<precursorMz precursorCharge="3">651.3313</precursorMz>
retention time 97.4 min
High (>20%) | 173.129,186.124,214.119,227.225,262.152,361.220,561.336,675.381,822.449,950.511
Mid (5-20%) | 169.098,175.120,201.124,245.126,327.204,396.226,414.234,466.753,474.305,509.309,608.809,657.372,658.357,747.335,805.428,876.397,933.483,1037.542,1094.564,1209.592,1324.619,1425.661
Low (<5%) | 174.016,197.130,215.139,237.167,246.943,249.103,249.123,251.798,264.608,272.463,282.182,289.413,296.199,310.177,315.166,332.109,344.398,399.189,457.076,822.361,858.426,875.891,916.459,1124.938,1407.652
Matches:
1. NVLSLTDDGSQFNSLVSR (confidence 99%)
Mass error: +3.8 ppm; Matched intensity: 82%; Bonds covered: 16 of 17; Source protein: Integrin beta (itgb1b, Q3YAA0); Location: 217-234; Species: Danio rerio; Residues the ladder does not order: N1-V2
Fragment assignments:
173.129: int LS-CO
175.120: y1
186.124: a2
197.130: int LT-H2O
201.124: int LS
214.119: b2
215.139: int LT
245.126: y2-NH3
262.152: y2
310.177: b3-NH3
315.166: int NSL
327.204: b3
332.109: int TDD
361.220: y3
396.226: b4-H2O
414.234: b4
466.753: y8-H2O^2
474.305: y4
509.309: b5-H2O
561.336: y5
657.372: y6-H2O
658.357: y6-NH3
675.381: y6
805.428: y7-NH3
822.449: y7
858.426: b8
933.483: y8-NH3
950.511: y8
1037.542: y9
1094.564: y10
1209.592: y11
1324.619: y12
1407.652: y13-H2O
1425.661: y13

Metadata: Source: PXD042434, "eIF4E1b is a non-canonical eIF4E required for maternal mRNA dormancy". Origin (species): Danio rerio. The peptides come from proteins digested with trypsin. Fragmentation = HCD.